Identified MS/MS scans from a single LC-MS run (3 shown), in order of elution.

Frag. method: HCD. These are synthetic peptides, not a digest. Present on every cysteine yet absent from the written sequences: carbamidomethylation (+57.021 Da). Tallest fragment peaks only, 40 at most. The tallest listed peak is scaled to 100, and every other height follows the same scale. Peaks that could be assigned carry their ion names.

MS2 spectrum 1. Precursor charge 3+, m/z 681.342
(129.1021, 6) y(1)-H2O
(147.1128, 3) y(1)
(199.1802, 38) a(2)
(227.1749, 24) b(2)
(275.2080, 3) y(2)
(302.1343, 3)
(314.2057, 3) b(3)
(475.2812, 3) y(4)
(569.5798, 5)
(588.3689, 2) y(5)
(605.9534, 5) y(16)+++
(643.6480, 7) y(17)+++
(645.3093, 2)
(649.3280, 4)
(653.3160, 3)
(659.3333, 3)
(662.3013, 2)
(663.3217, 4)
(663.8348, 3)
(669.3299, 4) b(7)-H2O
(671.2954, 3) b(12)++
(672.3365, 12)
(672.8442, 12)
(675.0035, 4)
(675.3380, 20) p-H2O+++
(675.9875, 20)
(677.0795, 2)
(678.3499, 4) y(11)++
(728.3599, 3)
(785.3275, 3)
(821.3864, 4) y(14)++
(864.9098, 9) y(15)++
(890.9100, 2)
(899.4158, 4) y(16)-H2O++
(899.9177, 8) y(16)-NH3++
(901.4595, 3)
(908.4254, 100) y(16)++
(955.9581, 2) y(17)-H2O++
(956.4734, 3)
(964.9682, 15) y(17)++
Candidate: ILSSGNDHGNWCIIAEKK
Estimated confidence: 99%
Elemental formula: C88H140N26O28S

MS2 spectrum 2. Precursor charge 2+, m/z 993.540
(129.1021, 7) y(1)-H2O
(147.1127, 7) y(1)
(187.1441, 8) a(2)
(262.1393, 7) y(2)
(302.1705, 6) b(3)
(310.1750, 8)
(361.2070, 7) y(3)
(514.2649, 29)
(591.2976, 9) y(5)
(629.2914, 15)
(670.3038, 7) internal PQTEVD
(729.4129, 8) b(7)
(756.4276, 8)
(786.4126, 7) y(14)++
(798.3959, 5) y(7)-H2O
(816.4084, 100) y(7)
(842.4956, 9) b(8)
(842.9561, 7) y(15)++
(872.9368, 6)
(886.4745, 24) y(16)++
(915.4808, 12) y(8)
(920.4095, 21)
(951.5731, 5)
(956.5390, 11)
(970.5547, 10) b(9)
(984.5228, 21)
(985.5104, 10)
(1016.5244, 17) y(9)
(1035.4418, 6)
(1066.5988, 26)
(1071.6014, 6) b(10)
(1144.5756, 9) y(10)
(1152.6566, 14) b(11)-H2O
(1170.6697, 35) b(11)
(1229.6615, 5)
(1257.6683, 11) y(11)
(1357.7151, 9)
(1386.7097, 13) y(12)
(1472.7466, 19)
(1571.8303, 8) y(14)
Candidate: TISLGKELQTVPQTEVDK
Estimated confidence: 99%
Elemental formula: C86H148N22O31

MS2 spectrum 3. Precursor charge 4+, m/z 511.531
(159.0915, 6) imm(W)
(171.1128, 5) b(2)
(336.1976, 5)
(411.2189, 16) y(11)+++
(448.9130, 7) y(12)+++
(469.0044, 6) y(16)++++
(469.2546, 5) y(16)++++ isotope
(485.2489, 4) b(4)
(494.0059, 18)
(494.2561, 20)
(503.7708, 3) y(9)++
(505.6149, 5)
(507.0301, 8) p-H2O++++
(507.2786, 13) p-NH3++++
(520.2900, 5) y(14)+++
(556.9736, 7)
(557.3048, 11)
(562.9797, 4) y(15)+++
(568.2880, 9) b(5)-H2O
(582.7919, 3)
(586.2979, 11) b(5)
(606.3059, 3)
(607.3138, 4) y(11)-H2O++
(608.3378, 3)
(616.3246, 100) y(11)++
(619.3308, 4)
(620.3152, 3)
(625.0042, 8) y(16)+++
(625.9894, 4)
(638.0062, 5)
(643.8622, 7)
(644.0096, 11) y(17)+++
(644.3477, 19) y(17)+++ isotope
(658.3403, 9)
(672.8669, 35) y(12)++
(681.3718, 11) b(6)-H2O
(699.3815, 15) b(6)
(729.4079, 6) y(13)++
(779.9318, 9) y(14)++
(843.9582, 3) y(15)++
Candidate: LGWQTILPQHSLKYGSSK
Estimated confidence: 90%
Elemental formula: C94H147N25O26